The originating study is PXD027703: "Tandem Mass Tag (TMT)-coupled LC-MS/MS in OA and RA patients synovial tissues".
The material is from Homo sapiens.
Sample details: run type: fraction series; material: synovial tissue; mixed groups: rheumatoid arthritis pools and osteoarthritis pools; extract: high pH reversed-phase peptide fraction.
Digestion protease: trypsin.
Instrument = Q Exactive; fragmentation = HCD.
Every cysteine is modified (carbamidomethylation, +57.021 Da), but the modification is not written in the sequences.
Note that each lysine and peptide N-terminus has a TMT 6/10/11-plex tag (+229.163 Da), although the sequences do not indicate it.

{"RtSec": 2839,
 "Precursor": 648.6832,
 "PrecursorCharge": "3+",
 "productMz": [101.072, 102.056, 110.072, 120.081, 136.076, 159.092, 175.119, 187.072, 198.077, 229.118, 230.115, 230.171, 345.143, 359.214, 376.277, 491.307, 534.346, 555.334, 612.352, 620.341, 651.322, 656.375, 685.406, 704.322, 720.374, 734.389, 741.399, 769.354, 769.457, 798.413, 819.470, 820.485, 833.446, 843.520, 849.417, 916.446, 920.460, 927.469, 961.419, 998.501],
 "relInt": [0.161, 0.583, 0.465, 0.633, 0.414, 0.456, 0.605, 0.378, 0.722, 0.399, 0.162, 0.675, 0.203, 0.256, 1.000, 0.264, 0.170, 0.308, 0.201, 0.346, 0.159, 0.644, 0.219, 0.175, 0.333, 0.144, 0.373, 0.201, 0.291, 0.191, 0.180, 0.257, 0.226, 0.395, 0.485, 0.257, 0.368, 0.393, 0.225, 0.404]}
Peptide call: EPVGEGEALLGM[Oxidation]DLLR
Confidence: firm
Molecular formula: C81[13C]4H143N20[15N]O28S
Calculated monoisotopic mass: 1943.0237 Da
Precursor error: +2.1 ppm
Bond coverage: 10 of 15
Source protein: Secernin-2 (SCRN2, Q96FV2)
Taxon: Homo sapiens
Measured neutral mass: 1943.028 Da
Order taken from the database: P2-V3, G11-L15
Marked peaks: 102.06 imm(E) | 175.12 y1 | 230.17 tag ion | 359.21 b1 | 555.33 b3 | 612.35 b4 | 656.38 y6-CH4SO | 720.37 y6 | 741.40 b5 | 769.46 y7-CH4SO | 798.41 b6 | 833.45 y7 | 927.47 b7 | 998.50 b8